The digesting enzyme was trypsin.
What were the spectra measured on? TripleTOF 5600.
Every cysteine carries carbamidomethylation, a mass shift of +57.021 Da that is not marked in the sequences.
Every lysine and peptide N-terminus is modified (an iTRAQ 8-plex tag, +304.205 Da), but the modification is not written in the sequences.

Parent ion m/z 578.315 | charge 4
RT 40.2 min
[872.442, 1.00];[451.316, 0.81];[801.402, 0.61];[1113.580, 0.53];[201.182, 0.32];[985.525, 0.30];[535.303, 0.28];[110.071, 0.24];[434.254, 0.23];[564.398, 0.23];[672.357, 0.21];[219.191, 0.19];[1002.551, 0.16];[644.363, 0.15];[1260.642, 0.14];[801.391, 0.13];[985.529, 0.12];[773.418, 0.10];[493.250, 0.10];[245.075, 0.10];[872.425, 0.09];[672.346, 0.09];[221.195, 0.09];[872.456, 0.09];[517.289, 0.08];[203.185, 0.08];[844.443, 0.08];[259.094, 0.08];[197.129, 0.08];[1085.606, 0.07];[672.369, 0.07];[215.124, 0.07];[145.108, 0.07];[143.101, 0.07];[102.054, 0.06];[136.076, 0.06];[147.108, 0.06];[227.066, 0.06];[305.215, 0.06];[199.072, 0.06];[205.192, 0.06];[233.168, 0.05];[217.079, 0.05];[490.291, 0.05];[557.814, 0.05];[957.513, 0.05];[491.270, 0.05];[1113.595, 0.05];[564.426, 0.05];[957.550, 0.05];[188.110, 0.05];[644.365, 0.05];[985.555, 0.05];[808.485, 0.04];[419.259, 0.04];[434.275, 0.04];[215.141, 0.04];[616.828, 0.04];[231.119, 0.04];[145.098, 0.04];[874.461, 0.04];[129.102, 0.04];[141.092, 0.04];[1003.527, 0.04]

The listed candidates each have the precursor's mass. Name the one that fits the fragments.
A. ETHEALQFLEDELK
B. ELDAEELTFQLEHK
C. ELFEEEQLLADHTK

ETHEALQFLEDELK, candidate A.

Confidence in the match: very strong
Ion assignments: y1+ = 451.316; y2+ = 564.398; y4+ = 808.485; b1+ = 434.254; b2+ = 535.303; b3+ = 672.357; b4+ = 801.402; b5+ = 872.442; b6+ = 985.525; b7+ = 1113.580; b8+ = 1260.642; b2-H2O+ = 517.289; a3+ = 644.365; a5+ = 844.443; ED-CO internal = 217.079; ED-H2O internal = 227.066; ED internal = 245.075; Imm-E = 102.054; Imm-H = 110.071